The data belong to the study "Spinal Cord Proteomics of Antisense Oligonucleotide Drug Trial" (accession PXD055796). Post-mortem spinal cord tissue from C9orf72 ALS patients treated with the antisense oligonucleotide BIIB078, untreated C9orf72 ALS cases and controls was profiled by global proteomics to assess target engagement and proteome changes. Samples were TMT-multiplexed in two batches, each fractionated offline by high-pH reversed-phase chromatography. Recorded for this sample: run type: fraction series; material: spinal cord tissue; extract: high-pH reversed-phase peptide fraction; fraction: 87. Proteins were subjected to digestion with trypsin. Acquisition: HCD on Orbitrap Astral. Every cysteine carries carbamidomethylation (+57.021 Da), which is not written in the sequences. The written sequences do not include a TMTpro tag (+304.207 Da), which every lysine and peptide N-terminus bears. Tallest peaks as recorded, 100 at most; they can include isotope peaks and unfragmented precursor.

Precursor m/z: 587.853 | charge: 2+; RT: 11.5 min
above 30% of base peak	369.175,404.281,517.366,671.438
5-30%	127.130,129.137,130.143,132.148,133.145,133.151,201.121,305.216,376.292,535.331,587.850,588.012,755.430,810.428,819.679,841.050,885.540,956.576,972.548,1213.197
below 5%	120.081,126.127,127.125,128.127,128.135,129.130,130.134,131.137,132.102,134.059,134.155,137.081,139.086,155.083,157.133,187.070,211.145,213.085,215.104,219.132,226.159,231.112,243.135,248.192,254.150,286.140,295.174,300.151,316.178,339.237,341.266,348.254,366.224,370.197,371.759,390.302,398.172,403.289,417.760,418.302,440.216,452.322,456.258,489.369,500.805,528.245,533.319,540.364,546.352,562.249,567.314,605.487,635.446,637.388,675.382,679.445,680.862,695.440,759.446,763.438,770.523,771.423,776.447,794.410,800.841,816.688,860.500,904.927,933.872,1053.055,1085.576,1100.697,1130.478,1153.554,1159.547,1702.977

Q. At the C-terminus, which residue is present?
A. S, serine.

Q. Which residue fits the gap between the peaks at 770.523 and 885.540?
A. The spacing of 115.017 matches aspartate (D), whose residue mass is 115.027.

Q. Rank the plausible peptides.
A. VLPGVDALS
Confidence: 0.98
Next best: -

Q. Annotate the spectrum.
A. {"126.127": "tag reporter", "127.125": "tag reporter", "127.130": "tag reporter", "128.127": "tag reporter", "128.135": "tag reporter", "129.130": "tag reporter", "129.137": "tag reporter", "130.134": "tag reporter", "130.143": "tag reporter", "131.137": "tag reporter", "132.148": "tag reporter", "133.145": "tag reporter", "133.151": "tag reporter", "134.155": "tag reporter", "201.121": "y2-H2O", "219.132": "y2", "254.150": "internal PGV", "286.140": "internal VDA", "305.216": "tag ion", "369.175": "internal PGVD", "376.292": "a1", "404.281": "b1", "440.216": "internal PGVDA", "489.369": "a2", "517.366": "b2", "587.850": "precursor^2+", "671.438": "b4", "770.523": "b5", "771.423": "y8", "885.540": "b6", "956.576": "b7"}

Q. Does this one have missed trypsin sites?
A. No missed sites.